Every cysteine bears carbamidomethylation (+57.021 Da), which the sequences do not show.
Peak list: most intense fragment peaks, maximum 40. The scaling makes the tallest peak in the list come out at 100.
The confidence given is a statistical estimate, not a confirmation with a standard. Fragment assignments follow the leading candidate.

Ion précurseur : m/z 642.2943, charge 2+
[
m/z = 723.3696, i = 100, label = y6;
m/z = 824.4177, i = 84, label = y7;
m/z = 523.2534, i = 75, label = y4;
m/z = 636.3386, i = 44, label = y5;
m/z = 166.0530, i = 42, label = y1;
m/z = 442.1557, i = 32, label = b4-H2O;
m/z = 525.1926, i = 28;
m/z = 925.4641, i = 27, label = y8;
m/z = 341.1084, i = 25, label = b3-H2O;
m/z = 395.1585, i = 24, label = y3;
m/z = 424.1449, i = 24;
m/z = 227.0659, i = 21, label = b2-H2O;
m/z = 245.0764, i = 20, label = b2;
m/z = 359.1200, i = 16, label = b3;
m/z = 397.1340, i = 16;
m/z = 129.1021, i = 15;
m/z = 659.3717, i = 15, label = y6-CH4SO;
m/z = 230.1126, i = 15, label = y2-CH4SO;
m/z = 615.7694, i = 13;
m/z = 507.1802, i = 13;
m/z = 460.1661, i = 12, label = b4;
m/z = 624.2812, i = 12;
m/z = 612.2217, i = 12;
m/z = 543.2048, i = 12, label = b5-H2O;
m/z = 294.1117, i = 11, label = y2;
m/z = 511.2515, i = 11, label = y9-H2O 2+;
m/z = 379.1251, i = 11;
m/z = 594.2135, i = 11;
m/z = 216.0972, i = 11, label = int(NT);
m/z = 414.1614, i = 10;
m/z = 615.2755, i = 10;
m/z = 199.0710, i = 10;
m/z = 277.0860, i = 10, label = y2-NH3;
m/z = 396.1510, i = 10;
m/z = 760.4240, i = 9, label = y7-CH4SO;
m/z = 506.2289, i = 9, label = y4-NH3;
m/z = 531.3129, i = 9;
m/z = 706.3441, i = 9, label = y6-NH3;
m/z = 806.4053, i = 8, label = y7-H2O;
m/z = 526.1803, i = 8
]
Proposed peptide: EDNTTSIKTQM(ox) (very high)
Molecular formula: C50H86N14O23S
Mass error: +2.3 ppm
Bond coverage: 9 of 10
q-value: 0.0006
Observed mass: 1282.574 Da
Cleavage: one end was not made by the enzyme
Order not fixed by the main ion series: E1-D2

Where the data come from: Experimental condition: run type: standard; material: synthetic tryptic peptide pool. For these measurements the instrument was Orbitrap Fusion ETD and fragmentation was done by HCD. Sample: chemically synthesised peptides.